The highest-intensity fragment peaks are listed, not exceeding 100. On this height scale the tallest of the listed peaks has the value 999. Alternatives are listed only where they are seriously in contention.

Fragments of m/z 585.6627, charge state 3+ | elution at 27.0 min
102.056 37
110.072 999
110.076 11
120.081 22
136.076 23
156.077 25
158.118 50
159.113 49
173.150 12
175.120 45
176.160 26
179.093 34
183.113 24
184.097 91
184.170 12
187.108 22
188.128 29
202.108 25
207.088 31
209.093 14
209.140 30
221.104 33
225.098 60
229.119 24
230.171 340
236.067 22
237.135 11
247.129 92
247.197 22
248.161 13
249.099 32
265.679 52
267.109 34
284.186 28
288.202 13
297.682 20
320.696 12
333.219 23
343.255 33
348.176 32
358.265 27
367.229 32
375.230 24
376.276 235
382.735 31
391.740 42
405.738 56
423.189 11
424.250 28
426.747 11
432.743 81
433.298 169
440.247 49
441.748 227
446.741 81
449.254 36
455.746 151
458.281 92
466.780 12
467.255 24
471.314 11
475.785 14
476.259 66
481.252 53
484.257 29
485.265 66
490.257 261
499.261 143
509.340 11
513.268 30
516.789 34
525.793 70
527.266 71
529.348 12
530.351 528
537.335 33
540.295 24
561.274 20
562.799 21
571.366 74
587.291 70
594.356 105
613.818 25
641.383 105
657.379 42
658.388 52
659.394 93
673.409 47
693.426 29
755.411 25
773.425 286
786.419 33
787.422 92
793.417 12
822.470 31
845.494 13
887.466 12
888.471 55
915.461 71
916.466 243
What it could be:
1) [+229.1629]-K[+100.0160]LSDHSVEPGK[+229.1629]	0.90
Mods: a TMT 6/10/11-plex tag on the N-terminus, succinylation on K1 and a TMT 6/10/11-plex tag on K11
Molecular formula: C71[13C]8H129N17[15N]2O25
Calculated mass: 1753.9616 Da
Cleavages seen: 9 of 10
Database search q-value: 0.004
Species: Mus musculus
Stretches of unproven order: S3-D4
Fragment assignments: immonium E 102.056; immonium H 110.072; int. SV-CO 159.113; int. SV 187.108; int. HS-H2O 207.088; int. HS 225.098; int. VE 229.119; whole tag 230.171; y3 2+ 265.679; b3-H2O 2+ 320.696; y1-H2O 358.265; y1 376.276; y2 433.298; b5-H2O 2+ 446.741; b5 2+ 455.746; b1 458.281; b6-H2O 2+ 490.257; b6 2+ 499.261; y3 530.351; b2 571.366; y4-H2O 641.383; y4 659.394; b4-H2O 755.411; b4 773.425; y6 845.494

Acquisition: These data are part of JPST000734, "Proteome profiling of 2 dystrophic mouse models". Organism: Mus musculus. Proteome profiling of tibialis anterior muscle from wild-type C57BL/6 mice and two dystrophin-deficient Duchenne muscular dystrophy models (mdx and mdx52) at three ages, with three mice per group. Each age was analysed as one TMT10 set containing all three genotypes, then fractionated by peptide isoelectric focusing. Recorded for this sample: strain: C57BL/6 background; material: tibialis anterior muscle; health: mixed: healthy and Duchenne muscular dystrophy models; time: 80 weeks of age; multiplexed genotypes: wild type, mdx, mdx52 (3 mice each); fraction: IEF fraction 56. Protease used: trypsin. Fragmentation was carried out by HCD, with Q Exactive as the instrument.